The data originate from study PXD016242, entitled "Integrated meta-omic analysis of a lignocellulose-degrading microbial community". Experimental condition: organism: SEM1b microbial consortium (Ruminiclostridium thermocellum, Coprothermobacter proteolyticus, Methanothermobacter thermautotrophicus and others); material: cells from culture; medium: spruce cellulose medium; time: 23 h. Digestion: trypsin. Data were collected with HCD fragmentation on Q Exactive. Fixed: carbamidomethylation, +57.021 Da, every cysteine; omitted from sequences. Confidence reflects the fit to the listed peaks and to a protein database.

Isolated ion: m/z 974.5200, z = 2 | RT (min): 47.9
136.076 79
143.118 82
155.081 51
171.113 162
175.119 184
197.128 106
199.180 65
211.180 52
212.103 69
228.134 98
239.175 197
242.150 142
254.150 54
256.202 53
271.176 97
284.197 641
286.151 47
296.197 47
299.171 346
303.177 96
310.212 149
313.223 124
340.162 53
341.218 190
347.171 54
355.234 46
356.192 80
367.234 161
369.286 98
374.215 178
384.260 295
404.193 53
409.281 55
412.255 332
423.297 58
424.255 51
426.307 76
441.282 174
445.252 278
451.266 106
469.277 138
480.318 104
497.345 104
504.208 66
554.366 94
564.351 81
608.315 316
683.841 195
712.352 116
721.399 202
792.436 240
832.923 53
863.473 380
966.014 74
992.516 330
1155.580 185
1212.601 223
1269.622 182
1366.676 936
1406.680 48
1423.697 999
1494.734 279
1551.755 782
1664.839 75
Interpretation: LGIIGAGPGGYEAALYAAQR - 0.99
Modified residues: none
Calculated monoisotopic mass: 1947.0214 Da
Bonds covered: 18 of 19
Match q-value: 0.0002
Protein match: Dihydrolipoyl dehydrogenase (lpdA, B5Y9P9)
Position in protein: 3-22
Neutral mass: 1947.025 Da
Peak identities: y1 = 175.119 | y2 = 303.177 | y3 = 374.215 | y4 = 445.252 | y5 = 608.315 | y6 = 721.399 | y7 = 792.436 | y8 = 863.473 | y9 = 992.516 | y10 = 1155.580 | y11 = 1212.601 | y12 = 1269.622 | y13 = 1366.676 | y13++ = 683.841 | y14 = 1423.697 | y14++ = 712.352 | y15 = 1494.734 | y16 = 1551.755 | y17 = 1664.839 | y17++ = 832.923 | b2 = 171.113 | b3 = 284.197 | y2-NH3 = 286.151 | y14-NH3 = 1406.680 | b7-H2O = 564.351 | a2 = 143.118 | a3 = 256.202 | parent-NH3++ = 966.014 | internal-GP = 155.081 | internal-GPG = 212.103 | internal-IGA = 242.150 | internal-IGAG = 299.171 | internal-GIIG = 341.218 | internal-IIGA = 355.234 | internal-PGGYE = 504.208 | imm. Y = 136.076